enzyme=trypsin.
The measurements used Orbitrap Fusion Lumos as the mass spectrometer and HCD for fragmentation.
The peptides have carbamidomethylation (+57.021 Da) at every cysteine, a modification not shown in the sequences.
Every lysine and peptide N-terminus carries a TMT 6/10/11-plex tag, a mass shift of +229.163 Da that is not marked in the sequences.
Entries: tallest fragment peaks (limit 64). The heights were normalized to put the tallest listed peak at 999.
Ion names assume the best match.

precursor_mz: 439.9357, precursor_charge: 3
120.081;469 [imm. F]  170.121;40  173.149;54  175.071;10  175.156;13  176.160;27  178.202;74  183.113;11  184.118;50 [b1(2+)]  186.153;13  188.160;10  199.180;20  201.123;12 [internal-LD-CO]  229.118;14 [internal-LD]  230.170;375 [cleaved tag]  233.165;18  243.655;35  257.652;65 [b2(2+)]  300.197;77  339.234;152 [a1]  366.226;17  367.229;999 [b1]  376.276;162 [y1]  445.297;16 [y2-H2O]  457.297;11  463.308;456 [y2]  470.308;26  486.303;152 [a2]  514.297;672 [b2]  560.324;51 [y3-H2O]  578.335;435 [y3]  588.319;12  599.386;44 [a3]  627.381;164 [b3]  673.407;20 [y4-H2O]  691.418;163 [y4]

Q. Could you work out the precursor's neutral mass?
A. 1316.785 Da, found by subtracting 1.00728 from the m/z and multiplying the difference by 3.

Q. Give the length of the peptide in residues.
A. Peptide length = 7 residues.

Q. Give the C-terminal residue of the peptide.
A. Residue: lysine (K).

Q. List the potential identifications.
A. HFLLDSK (prob. 0.99)

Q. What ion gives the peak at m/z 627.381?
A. It is b3 at m/z 627.381: the first 3 residues (HFL), charge 1+.

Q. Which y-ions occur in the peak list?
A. y1, y2, y3 and y4.

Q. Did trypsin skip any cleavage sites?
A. It has none.